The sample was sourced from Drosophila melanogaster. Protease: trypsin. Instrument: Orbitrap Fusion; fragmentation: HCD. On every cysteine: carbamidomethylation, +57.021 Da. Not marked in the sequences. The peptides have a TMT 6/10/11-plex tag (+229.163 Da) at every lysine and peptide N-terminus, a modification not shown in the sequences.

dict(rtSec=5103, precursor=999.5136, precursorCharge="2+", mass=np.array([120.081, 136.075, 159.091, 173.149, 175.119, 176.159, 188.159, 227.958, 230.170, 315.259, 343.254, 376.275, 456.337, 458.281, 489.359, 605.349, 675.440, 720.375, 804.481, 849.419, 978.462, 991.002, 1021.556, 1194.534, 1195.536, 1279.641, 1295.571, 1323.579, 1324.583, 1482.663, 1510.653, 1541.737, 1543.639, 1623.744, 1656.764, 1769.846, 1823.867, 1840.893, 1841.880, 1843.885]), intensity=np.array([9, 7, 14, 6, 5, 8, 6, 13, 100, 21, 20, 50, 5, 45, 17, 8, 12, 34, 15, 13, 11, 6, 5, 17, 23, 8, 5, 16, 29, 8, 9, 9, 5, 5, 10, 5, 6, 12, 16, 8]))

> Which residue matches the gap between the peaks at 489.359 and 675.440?
The gap equals 186.081 and corresponds to tryptophan (W), which has a residue mass of 186.079.

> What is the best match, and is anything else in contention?
* LDFDEETDEWLK [99%]

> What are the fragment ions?
376.275,y1
489.359,y2
675.440,y3
804.481,y4
343.254,b1
458.281,b2
605.349,b3
720.375,b4
849.419,b5
978.462,b6
1194.534,b8
1323.579,b9
315.259,a1
991.002,p-NH3^2
120.081,imm(F)
159.091,imm(W)
230.170,tag ion
1195.536,b8 M+1

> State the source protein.
Hsc70-interacting protein 2 (HIP-R, Q86DS1), residues 223 to 234.